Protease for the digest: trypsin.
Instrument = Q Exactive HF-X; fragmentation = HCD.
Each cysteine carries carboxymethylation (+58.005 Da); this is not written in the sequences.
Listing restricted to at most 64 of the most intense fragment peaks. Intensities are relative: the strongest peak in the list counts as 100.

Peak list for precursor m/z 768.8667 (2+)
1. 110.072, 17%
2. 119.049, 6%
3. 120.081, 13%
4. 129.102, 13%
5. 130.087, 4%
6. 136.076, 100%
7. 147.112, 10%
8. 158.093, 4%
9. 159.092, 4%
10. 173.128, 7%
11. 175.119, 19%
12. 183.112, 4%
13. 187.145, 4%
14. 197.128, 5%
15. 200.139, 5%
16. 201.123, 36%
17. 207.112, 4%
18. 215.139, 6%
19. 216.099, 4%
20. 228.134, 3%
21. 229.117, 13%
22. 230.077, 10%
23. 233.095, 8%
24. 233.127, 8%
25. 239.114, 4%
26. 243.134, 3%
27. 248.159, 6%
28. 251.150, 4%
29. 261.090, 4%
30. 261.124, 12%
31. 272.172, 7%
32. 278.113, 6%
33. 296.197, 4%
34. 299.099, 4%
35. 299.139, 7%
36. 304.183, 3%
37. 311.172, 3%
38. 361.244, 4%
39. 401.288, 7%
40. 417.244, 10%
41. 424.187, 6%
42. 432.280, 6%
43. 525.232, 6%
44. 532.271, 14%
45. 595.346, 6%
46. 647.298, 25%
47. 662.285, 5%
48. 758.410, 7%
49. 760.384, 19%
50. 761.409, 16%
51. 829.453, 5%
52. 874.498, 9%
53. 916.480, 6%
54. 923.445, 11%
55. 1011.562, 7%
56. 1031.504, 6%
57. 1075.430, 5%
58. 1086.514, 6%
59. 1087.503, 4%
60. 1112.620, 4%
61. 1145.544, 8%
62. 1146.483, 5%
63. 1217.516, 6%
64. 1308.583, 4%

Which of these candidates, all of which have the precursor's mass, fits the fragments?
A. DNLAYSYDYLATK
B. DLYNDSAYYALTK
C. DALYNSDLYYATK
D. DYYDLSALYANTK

The answer is DLYNDSAYYALTK, option B.

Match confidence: confident
Explained peaks: imm(Y) at 136.076 | a2 at 201.123 | y1-H2O at 129.102 | b2 at 229.117 | y1 at 147.112 | y10 at 1145.544 | y6 at 758.410 | y2 at 248.159 | y5 at 595.346 | y8 at 916.480 | y9 at 1031.504 | y4 at 432.280 | y7 at 829.453 | y1-NH3 at 130.087 | y3 at 361.244